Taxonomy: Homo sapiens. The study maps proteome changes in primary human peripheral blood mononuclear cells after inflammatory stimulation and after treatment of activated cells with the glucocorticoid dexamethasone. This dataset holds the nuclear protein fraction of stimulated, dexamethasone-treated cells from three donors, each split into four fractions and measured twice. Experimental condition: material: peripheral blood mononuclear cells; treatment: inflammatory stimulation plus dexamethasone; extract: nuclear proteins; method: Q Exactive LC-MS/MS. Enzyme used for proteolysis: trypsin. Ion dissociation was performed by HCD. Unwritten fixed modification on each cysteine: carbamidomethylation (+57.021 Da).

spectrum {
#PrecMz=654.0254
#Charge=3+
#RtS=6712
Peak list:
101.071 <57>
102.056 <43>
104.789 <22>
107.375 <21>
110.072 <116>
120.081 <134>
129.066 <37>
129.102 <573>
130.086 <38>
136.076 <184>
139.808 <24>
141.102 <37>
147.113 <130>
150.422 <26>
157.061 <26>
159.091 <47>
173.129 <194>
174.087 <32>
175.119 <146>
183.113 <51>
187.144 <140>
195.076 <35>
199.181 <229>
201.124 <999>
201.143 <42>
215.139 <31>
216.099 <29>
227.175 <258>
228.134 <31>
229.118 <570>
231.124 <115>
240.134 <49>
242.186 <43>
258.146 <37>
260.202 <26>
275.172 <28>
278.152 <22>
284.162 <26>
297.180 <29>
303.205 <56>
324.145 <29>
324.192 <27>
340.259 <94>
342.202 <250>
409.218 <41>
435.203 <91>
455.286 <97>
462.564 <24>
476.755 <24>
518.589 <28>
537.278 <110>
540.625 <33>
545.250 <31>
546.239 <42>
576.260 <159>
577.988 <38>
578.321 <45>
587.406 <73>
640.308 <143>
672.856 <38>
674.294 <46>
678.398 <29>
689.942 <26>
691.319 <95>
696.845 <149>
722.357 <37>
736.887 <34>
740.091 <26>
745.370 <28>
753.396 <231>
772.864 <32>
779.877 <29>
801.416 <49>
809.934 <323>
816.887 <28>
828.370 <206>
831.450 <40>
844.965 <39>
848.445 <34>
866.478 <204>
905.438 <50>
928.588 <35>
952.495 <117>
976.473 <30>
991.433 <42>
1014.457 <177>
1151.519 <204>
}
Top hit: DLILLIKHWHQQCQK 99%
PTMs: only the fixed ones | Formula: C89H142N26O22S | Theoretical neutral mass: 1959.0513 Da | Precursor mass error: +1.6 ppm | Intensity explained: 69% | Backbone bonds with an ion: 12 of 14 | Residues whose order the peaks leave open: D1-L2
Fragment ions:
101.07	imm(Q)
110.07	imm(H)
129.10	y1-H2O
130.09	y1-NH3
147.11	y1
159.09	imm(W)
199.18	internal LI-CO
201.12	a2
227.18	internal LI
229.12	b2
242.19	internal IK
258.15	y2-NH3
275.17	y2
324.15	internal HW
324.19	b3-H2O
340.26	internal LIL
342.20	b3
435.20	y3
455.29	b4
545.25	y4-H2O
546.24	y4-NH3
576.26	y8^2
577.99	y13^3
578.32	y13^3 13C
640.31	y9^2
674.29	y5-NH3
691.32	y5
696.85	y10^2
753.40	y11^2
801.42	y12-NH3^2
809.93	y12^2
828.37	y6
866.48	y13^2
928.59	b8-H2O
1014.46	y7
1151.52	y8